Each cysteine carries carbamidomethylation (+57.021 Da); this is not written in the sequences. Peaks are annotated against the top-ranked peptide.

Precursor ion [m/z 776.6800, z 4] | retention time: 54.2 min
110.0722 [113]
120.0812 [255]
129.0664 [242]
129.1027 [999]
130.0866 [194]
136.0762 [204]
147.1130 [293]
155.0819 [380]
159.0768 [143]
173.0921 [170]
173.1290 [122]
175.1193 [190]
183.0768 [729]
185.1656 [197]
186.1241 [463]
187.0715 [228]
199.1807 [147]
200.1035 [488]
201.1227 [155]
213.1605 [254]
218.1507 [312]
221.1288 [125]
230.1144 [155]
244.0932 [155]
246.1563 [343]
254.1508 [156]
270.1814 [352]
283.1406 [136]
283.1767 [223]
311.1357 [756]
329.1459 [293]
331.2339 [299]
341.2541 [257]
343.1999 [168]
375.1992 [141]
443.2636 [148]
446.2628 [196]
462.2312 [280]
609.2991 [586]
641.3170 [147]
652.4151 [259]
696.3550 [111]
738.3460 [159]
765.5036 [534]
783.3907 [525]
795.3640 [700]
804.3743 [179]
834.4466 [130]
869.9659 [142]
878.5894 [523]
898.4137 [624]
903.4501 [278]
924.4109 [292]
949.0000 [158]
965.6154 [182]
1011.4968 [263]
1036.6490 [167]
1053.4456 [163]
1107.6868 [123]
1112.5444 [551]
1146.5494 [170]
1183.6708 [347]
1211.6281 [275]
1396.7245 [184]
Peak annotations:
y1+ +K	147.1130
y2+ +A	218.1507
y3+ +I	331.2339
y4+ +D	446.2628
y6+ +SY	696.3550
y7+ +S	783.3907
y8+ +D	898.4137
y9+ +I	1011.4968
y10+ +T	1112.5444
y11+ +V	1211.6281
y13+ +GK	1396.7245
y16++ +LSA	834.4466
y17++ +A	869.9659
y19++ +SA	949.0000
b3+ +EAQ	329.1459
y1-H2O+	129.1027
y1-NH3+	130.0866
y2-NH3+	201.1227
b2-H2O+	183.0768
b3-H2O+	311.1357
a2+	173.0921
int. SAA	230.1144
int. QPG	283.1406
int. PGK	283.1767
int. LSAA	343.1999
int. GKKQ[+0.9840]	443.2636
immonium Y	136.0762
First choice: EAQPGKKQ[+0.9840]LLLSAALSAGKVTIDSSYDIAK, highly likely / EAQPGKKQLLLSAALSAGKVTIDSSYDIAK selected as M+1, less likely
Explained intensity: 46%
Bonds covered: 15 of 29
Protein: Chitinase-3-like protein 1 (CHI3L1, P36222)
Position in protein: 164-193
Organism: Homo sapiens
Precursor neutral mass: 3102.691 Da
Residues whose order the peaks leave open: E1-Q3, P4-L11, S12-A13, L15-A17, G18-K19, S25-Y26

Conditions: This one is from Homo sapiens. Enzyme: trypsin. Ions fragmented via HCD.